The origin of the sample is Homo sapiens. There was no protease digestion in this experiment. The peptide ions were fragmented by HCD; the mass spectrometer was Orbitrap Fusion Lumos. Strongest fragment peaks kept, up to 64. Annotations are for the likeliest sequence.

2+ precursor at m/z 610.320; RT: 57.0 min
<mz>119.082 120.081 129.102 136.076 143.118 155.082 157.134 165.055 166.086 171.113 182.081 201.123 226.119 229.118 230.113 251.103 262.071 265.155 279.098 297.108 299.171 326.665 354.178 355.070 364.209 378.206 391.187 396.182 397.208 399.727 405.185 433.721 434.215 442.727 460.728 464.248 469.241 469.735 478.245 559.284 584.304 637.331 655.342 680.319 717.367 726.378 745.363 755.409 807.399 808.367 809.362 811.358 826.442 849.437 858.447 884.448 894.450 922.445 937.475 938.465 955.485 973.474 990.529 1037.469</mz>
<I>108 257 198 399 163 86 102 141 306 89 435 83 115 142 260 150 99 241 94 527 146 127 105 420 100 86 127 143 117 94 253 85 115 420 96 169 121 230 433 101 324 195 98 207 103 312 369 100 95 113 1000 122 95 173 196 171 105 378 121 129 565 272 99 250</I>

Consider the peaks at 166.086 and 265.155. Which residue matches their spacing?
Between the peaks lies a gap of 99.069, matching valine (V), for which the residue mass is 99.068.

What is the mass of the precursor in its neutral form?
From (m/z − 1.00728) × 2 we get 1218.625 Da.

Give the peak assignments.
166.086 is y1 +F, 265.155 is y2 +V, 990.529 is y9, 230.113 is b2 +TQ, 559.284 is b5 +KNS, 755.409 is b7 +PV, 378.206 is b7 2+, 884.448 is b8 +E, 442.727 is b8 2+, 955.485 is b9 +A, 478.245 is b9 2+, 433.721 is b8-H2O 2+, 434.215 is b8-NH3 2+, 937.475 is b9-H2O, 938.465 is b9-NH3, 469.241 is b9-H2O 2+, 469.735 is b9-NH3 2+, 397.208 is int. PVEA, 120.081 is immonium F

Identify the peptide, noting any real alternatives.
TQKNSPVEAVF - 0.99
Likely also present: TQRM(ox)FEIDY [z=2] - 182.081 is y1, 297.108 is y2, 680.319 is b5, 809.362 is b6, 922.445 is b7, 1037.469 is b8